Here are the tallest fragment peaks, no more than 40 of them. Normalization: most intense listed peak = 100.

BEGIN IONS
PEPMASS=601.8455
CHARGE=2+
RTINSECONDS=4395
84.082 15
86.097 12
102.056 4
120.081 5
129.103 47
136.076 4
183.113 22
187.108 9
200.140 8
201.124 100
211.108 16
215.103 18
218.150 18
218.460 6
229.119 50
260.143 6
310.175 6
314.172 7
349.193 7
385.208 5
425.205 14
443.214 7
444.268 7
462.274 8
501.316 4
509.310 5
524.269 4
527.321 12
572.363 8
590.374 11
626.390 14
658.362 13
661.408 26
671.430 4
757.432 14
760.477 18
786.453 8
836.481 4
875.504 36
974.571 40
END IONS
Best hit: EVVDVAKLMKA (99%)
Modifications: none
Monoisotopic mass: 1201.6740 Da
Error: +2.0 ppm
Explained intensity: 73%
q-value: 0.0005
Protein match: Unconventional myosin-X (MYO10, Q9HD67)
Position in protein: 2025-2035
Taxon: Homo sapiens
Order taken from the database: E1-V2, K10-A11
Peaks accounted for: 84.082: imm(K-17), 86.097: imm(L/I), 102.056: a1, 187.108: int(VD-28), 200.140: y2-18, 201.124: a2, 211.108: b2-18, 215.103: int(VD), 218.150: y2, 229.119: b2, 260.143: int(MK), 310.175: b3-18, 314.172: int(VVD), 349.193: y3, 385.208: int(VDVA), 425.205: b4-18, 443.214: b4, 444.268: y4-18, 462.274: y4, 524.269: b5-18, 590.374: y5, 661.408: y6, 760.477: y7, 875.504: y8, 974.571: y9

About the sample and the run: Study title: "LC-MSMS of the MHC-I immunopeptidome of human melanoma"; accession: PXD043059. The specimen is from Homo sapiens. Recorded for this sample: extract: MHC class I immunoprecipitated peptides. Measurement was carried out with no protease digestion. The instrument used was orbitrap.